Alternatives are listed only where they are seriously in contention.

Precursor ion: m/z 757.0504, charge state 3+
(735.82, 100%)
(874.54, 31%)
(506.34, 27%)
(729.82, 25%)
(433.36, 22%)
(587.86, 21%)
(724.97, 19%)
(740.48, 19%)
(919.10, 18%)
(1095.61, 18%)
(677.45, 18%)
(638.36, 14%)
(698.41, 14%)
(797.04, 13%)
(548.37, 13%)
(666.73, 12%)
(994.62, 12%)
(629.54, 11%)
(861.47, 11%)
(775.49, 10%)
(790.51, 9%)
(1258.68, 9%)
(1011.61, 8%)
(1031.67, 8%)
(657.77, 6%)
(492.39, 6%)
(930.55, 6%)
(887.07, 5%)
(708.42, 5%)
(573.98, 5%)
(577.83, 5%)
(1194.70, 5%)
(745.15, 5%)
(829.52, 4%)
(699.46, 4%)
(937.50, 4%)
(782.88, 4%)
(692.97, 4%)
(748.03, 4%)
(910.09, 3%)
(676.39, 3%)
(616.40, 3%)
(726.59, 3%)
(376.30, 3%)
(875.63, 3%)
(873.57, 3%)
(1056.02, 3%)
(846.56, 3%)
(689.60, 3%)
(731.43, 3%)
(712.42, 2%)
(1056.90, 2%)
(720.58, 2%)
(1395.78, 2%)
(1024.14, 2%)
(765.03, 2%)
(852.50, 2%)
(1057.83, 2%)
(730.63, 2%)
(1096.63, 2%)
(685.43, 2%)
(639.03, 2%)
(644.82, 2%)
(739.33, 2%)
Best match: (+229.16)-GQTC(+57.02)VVHYTGM(+15.99)LEDGK(+229.16) [0.99]
Modifications: a TMT 6/10/11-plex tag on the N-terminus, carbamidomethylation on C4, oxidation on M11 and a TMT 6/10/11-plex tag on K16 | Calculated mass: 2268.1284 Da | Bonds covered: 12 of 15 | Protein match: Peptidyl-prolyl cis-trans isomerase FKBP1A (FKBP1A, P62942) | Residues: 20-35 | Stretches of unproven order: G1-C4
Ion assignments:
m/z 376.30: y1
m/z 433.36: y2
m/z 548.37: y3
m/z 677.45: y4
m/z 790.51: y5
m/z 937.50: y6
m/z 994.62: y7
m/z 1095.61: y8
m/z 1258.68: y9
m/z 1395.78: y10
m/z 698.41: y10 2+
m/z 748.03: y11 2+
m/z 676.39: b4
m/z 775.49: b5
m/z 874.54: b6
m/z 1011.61: b7
m/z 506.34: b7 2+
m/z 587.86: b8 2+
m/z 638.36: b9 2+
m/z 666.73: b10 2+
m/z 740.48: b11 2+
m/z 797.04: b12 2+
m/z 861.47: b13 2+
m/z 629.54: b9-H2O 2+
m/z 731.43: b11-H2O 2+
m/z 910.09: b14-H2O 2+
m/z 846.56: a6
m/z 919.10: b14 2+ or y14-H2O 2+
m/z 875.63: b6 M+1
m/z 1096.63: y8 M+1

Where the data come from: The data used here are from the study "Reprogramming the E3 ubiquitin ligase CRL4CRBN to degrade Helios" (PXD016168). organism=Homo sapiens. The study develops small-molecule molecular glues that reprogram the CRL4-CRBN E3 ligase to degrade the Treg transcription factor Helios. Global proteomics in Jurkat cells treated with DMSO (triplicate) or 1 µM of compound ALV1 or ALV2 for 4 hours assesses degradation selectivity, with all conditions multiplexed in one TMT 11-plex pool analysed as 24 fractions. Conditions of this sample: run type: fraction series; strain: Jurkat; material: cells; health: T-cell acute lymphoblastic leukemia cell line; time: 4 hours; tmt channels: vehicle (DMSO) x3, ALV1 1 µM, ALV2 1 µM; fraction: 11. The protein sample was treated with trypsin for digestion. Instrument: Orbitrap Fusion Lumos (fragmentation by CID). The fragment scans are low resolution (about ±0.5 m/z).